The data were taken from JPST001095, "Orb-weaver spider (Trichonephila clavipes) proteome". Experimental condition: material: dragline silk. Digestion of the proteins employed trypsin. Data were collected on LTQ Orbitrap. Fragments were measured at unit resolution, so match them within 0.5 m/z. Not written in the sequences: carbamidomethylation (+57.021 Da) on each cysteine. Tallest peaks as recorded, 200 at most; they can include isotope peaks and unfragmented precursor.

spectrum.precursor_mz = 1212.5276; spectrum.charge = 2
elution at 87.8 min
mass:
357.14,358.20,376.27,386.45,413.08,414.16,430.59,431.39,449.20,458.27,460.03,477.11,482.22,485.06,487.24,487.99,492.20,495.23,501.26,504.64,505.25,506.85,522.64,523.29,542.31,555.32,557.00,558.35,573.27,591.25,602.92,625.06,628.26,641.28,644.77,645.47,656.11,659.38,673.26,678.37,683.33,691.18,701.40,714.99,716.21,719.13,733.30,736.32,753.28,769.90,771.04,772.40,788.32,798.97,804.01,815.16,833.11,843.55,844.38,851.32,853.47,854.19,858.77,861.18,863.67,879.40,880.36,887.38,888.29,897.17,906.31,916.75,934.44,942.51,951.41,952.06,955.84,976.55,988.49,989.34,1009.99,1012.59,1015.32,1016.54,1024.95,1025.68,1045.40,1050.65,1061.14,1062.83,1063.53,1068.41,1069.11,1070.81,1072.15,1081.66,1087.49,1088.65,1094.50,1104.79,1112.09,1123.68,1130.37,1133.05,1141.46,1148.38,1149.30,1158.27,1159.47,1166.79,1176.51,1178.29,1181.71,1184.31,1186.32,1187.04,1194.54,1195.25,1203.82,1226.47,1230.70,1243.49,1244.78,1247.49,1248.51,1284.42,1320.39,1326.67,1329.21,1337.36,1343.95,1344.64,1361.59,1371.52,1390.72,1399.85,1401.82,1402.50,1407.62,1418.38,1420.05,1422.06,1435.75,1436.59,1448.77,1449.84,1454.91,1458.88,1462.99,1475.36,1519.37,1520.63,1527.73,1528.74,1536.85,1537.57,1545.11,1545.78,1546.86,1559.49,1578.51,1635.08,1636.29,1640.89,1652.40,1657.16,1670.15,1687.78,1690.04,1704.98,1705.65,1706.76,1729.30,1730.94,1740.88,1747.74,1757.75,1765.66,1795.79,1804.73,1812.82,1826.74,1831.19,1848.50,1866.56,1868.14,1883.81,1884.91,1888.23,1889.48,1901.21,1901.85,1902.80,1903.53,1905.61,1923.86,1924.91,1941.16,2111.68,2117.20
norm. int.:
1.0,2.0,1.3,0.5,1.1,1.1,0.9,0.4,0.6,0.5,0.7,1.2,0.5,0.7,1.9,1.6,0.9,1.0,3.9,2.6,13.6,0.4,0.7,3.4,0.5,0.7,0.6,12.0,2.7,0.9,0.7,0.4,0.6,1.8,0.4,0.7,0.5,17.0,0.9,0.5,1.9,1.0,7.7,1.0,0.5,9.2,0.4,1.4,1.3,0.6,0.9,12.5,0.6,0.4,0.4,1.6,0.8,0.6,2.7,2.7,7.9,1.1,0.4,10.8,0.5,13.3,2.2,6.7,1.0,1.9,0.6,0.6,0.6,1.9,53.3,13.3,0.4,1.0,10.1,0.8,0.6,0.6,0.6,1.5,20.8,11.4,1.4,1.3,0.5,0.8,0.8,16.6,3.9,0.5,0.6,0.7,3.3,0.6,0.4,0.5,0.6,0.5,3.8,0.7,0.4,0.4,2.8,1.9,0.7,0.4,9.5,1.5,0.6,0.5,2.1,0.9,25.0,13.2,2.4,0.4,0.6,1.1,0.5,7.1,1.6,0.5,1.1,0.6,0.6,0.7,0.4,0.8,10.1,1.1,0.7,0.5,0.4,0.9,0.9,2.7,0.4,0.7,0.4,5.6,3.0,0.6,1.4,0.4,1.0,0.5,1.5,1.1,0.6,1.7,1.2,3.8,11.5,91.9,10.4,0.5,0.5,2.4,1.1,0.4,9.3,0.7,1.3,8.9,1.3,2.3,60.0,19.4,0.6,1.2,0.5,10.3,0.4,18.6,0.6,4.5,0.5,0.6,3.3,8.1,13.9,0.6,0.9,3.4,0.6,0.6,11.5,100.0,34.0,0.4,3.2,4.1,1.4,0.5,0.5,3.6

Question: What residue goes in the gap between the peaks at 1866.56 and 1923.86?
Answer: Measured gap 57.30 versus residue mass 57.02: a match to glycine (G).

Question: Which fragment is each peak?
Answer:
ion	m/z
y4	501.26
y5 +G	558.35
y6 +T	659.38
y7 +I	772.40
y8 +D	887.38
y9 +T	988.49
y10 +V	1087.49
y11 +C	1247.49
y12 +N	1361.59
y13 +S	1448.77
y14 +P	1545.78
y15 +C	1705.65
y15++	853.47
y16 +V	1804.73
y17 +P	1901.85
y17++	951.41
y18++ +F	1024.95
y19++ +S	1068.41
b4	523.29
b6 +PV	719.13
b7 +C	879.40
b12	1436.59
b13 +T	1537.57
b14 +D	1652.40
b15 +I	1765.66
b16 +T	1866.56
b17 +G	1923.86
y15-H2O	1687.78
y15-H2O++	844.38
y17-NH3	1884.91
b3-H2O	358.20
b4-H2O	505.25
b6-H2O	701.40
b7-H2O	861.18
b12-H2O	1418.38
b15-H2O	1747.74
b17-H2O	1905.61
a7	851.32
b7 iso1	880.36
y8 iso1	888.29
y9 iso1	989.34
y10 iso1	1088.65
y11 iso1	1248.51
y13 iso1	1449.84
y14 iso1	1546.86
y15 iso1	1706.76
y17 iso1	1902.80
b17 iso1	1924.91

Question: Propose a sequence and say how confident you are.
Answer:
1) CQSFPVCPSNCVTDITGPCPK (0.99)

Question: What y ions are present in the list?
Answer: y4, y5, y6, y7, y8, y9, y10, y11, y12, y13, y14, y15, y16, y17, y18 and y19.

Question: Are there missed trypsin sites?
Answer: Zero missed sites.

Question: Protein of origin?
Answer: Spider silk-constituting element SpiCE-NMa2A2 (SpiCE-NMa2A1, A0A8X7BKB1), residues 84 to 104.

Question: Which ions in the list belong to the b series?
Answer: b4, b6, b7, b12, b13, b14, b15, b16 and b17.